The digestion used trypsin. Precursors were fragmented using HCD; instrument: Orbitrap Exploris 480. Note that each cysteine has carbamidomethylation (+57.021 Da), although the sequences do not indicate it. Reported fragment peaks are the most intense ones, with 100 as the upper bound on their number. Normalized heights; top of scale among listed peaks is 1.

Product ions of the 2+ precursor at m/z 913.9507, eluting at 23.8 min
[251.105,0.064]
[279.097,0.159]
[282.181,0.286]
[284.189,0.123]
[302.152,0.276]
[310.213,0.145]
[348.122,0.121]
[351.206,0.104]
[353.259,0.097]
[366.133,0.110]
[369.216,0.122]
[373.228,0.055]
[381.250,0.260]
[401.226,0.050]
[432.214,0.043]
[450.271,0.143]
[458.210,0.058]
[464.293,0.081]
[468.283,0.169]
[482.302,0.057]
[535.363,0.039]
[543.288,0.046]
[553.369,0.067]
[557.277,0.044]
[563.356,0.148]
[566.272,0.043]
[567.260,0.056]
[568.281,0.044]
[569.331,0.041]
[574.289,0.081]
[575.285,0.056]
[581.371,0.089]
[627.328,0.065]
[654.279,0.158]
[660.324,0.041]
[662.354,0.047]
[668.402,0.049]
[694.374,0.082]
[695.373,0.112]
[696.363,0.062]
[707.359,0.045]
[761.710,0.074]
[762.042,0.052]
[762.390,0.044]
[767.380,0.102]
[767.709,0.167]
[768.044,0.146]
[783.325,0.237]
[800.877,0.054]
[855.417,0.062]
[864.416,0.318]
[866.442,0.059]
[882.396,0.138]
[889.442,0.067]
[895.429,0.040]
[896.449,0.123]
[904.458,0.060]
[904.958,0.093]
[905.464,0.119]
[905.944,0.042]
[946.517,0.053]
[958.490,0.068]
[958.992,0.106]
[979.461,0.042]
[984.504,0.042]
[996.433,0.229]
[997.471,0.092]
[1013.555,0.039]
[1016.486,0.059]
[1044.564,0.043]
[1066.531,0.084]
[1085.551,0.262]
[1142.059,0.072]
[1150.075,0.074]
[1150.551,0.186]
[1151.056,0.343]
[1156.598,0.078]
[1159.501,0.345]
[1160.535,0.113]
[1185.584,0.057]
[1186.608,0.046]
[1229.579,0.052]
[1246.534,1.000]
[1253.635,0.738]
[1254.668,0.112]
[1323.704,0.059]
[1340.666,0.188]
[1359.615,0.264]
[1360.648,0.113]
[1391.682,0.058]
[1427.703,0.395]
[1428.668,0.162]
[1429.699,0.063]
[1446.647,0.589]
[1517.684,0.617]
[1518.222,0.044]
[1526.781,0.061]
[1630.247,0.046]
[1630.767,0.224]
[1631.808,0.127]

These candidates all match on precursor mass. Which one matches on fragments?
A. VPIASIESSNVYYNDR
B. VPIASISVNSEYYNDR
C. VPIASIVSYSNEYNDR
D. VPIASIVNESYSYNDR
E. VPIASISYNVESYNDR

Candidate E, VPIASISYNVESYNDR. Matched b and y ions stand at 11 for A, 13 for B, 11 for C, 12 for D and 17 for E.

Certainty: 99%
What each peak is:
654.279,y5
783.325,y6
882.396,y7
996.433,y8
1159.501,y9
1246.534,y10
1359.615,y11
1446.647,y12
1517.684,y13
1630.767,y14
864.416,y15^2
310.213,b3
381.250,b4
468.283,b5
581.371,b6
668.402,b7
1044.564,b10
855.417,y15-H2O^2
450.271,b5-H2O
563.356,b6-H2O
1156.598,b11-NH3
553.369,a6
251.105,internal SY
282.181,internal PIA
369.216,internal PIAS
569.331,internal PIASIS